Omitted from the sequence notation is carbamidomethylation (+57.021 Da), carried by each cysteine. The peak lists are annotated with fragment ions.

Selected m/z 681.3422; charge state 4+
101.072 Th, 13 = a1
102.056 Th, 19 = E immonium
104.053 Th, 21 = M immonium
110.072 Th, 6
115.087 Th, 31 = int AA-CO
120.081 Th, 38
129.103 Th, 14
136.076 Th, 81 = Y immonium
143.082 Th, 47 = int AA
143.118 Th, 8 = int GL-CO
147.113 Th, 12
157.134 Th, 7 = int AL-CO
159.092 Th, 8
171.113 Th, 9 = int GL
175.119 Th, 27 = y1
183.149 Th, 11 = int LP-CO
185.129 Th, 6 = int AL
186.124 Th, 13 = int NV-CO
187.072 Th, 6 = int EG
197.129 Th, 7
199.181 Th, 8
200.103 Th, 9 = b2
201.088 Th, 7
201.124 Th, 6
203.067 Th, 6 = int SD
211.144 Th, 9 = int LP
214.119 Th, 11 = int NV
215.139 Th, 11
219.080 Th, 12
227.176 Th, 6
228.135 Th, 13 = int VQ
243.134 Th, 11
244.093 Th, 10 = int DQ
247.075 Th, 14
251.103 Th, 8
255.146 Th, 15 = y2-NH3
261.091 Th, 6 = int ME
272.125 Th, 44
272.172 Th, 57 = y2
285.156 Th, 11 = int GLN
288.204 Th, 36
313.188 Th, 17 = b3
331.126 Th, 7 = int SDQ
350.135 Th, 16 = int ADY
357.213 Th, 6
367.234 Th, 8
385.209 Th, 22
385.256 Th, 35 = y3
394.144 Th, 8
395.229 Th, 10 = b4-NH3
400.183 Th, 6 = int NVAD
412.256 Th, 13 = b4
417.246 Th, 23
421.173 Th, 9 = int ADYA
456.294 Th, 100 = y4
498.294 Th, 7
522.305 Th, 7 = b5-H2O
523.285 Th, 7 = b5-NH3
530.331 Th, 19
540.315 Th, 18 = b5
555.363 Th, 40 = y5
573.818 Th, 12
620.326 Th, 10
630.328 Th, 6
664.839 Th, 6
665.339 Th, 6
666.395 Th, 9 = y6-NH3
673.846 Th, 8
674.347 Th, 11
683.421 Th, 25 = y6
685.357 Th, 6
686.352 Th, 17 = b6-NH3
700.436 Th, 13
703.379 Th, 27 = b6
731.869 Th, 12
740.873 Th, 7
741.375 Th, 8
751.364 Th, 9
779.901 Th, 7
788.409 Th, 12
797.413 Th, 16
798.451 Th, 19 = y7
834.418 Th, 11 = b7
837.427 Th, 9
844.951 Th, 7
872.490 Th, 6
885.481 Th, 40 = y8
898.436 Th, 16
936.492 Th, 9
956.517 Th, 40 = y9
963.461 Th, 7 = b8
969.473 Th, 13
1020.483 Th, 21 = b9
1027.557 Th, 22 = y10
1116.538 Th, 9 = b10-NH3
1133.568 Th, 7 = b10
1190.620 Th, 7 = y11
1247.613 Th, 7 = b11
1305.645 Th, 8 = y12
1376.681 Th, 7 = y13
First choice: QALVQYMEGLNVADYAASDQVALPR
Est. probability: 0.99
Lower-ranked matches: none
Chemical formula: C119H188N32O39S
Monoisotopic mass: 2721.3432 Da
Bond coverage: 23 of 24
From protein: Zinc finger CCCH domain-containing protein 7B (ZC3H7B, Q9UGR2)
Protein's organism: Homo sapiens
Observed mass: 2721.340 Da
Residues whose order the peaks leave open: Q1-A2

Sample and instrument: Origin (species): Homo sapiens. Proteolytic enzyme: trypsin. Fragmentation | HCD.